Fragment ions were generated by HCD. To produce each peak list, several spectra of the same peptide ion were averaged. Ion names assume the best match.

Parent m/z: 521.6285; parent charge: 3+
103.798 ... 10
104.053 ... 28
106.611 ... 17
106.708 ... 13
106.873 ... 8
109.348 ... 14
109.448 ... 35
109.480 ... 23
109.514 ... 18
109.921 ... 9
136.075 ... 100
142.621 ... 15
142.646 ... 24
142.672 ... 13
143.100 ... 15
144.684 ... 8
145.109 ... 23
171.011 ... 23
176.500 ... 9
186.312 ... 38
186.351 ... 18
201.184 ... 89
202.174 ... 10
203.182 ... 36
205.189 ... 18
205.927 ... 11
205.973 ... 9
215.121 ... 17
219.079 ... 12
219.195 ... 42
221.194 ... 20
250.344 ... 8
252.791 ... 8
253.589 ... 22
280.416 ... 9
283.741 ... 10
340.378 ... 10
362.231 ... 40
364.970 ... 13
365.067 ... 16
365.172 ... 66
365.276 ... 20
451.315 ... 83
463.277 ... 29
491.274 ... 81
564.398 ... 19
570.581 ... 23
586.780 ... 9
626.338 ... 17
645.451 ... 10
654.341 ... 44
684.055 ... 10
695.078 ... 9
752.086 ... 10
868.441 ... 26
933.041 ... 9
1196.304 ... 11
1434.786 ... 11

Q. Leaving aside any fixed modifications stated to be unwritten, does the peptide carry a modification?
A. Yes, it has an iTRAQ 8-plex tag on the N-terminus and an iTRAQ 8-plex tag on K8.

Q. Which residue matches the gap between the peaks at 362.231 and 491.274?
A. gap=129.043; residue=glutamate (E); residue mass=129.043

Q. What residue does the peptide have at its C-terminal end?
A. Lysine, K.

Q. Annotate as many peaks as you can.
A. 451.315 -> y_1 +K(itraq8) | 564.398 -> y_2 +I | 362.231 -> b_1 +(itraq8)-G | 491.274 -> b_2 +E | 654.341 -> b_3 +Y | 463.277 -> a_2 | 626.338 -> a_3 | 104.053 -> immonium M | 136.075 -> immonium Y

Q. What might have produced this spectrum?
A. (itraq8)-GEYVDMIK(itraq8)
Estimated confidence: confident

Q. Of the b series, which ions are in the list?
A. b1, b2 and b3.